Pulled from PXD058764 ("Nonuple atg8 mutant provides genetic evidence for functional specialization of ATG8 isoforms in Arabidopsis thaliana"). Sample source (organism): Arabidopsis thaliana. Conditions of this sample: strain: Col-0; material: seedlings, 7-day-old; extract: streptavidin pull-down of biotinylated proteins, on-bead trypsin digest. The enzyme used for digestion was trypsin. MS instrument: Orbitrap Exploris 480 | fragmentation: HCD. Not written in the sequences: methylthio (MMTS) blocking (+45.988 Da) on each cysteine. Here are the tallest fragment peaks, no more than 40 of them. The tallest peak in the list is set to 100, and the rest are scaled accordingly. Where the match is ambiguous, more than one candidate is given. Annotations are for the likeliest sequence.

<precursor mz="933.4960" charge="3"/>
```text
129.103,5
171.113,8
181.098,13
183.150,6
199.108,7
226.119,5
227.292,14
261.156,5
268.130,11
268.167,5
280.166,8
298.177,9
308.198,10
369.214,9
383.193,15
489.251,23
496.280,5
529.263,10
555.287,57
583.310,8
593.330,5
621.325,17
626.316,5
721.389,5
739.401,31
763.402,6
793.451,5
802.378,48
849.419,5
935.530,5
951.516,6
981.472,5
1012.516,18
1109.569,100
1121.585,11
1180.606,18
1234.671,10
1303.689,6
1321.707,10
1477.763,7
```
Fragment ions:
261.16 y(2)
489.25 y(4)
802.38 y(7)
1012.52 y(9)
1109.57 y(10)
555.29 y(10)++
1180.61 y(11)
1477.76 y(14)
171.11 b(2)
529.26 b(6)
626.32 b(7)
739.40 b(8)
935.53 b(10)
1121.59 b(12)
1234.67 b(13)
1321.71 b(14)
129.10 y(1)-H2O
721.39 b(8)-H2O
1303.69 b(14)-H2O
181.10 internal-PT-H2O
199.11 internal-PT
268.17 internal-PVA
280.17 internal-ISP-H2O
298.18 internal-ISP
308.20 internal-PIP
369.21 internal-PTVA
383.19 internal-PVAD
496.28 internal-PVADI
583.31 internal-PVADIS
593.33 internal-PIPVAD
621.33 internal-PPIPSE
Putative IDs:
#1 IGAATN[Deamidated]PIPVADISPTVAPPIPSEPMNK	0.95
Molecular formula: C125H204N30O40S
Intensity explained: 89%
Cleavages seen: 14 of 27
Observed mass: 2797.466 Da